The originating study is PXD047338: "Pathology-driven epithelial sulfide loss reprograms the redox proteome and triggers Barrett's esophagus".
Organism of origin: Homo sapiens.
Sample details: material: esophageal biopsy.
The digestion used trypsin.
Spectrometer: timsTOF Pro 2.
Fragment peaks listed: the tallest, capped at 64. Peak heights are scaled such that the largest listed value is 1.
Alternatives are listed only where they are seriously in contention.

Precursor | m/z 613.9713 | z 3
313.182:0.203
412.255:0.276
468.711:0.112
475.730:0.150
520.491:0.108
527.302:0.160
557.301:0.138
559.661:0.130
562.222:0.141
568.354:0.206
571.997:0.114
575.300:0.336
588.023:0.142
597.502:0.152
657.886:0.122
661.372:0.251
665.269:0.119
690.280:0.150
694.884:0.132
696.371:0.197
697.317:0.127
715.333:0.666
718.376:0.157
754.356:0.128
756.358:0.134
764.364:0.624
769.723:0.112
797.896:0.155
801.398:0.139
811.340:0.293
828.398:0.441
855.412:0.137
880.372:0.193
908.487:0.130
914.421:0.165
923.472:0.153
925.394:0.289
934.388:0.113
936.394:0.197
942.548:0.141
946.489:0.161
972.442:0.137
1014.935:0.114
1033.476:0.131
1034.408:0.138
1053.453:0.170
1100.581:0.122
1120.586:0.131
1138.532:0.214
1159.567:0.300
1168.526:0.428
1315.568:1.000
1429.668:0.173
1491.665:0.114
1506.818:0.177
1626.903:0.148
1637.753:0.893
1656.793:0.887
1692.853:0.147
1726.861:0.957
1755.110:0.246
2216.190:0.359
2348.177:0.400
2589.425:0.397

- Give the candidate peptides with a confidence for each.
  * LAQVIFDKNDSDFEAK (prob. 99%)

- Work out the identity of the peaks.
  811.34 y7 | 925.39 y8 | 1168.53 y10 | 1315.57 y11 | 764.36 y13^2 | 828.40 y14^2 | 1726.86 y15 | 313.18 b3 | 412.26 b4 | 1637.75 y14-H2O | 855.41 y15-NH3^2